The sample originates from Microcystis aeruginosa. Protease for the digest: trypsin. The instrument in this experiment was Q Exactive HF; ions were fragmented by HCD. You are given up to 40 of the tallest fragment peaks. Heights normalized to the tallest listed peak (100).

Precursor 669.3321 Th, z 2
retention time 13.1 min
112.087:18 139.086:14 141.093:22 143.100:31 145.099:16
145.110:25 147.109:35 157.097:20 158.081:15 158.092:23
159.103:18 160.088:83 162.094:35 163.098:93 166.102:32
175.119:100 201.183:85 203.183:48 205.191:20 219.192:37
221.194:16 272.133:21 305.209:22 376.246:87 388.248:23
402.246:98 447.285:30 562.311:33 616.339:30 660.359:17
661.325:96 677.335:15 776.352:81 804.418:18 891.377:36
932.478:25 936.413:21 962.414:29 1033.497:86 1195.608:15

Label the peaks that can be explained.
| m/z | ion |
|---|---|
| 175.119 | y1 |
| 402.246 | y3 |
| 661.325 | y6 |
| 376.246 | b1 |
| 776.352 | y7 |
| 891.377 | y8 |
| 562.311 | b3 |
| 447.285 | b2 |
| 962.414 | y9 |
| 158.092 | y1-NH3 |
| 305.209 | cleaved tag |
| 272.133 | y2-NH3 |
| 936.413 | b7 |
| 112.087 | Imm-R-NH3 |
| 677.335 | b4 |

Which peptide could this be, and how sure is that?
[iTRAQ8plex]-AAN[Deamidated]DGSDINR
Certainty: 99%
Close rivals: none close

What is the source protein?
DUF3143 domain-containing protein (MAE_10070, B0JRS9), residues 62 to 71.

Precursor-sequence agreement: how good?
By calculation the m/z is 669.3336, which means an error of -2.2 ppm.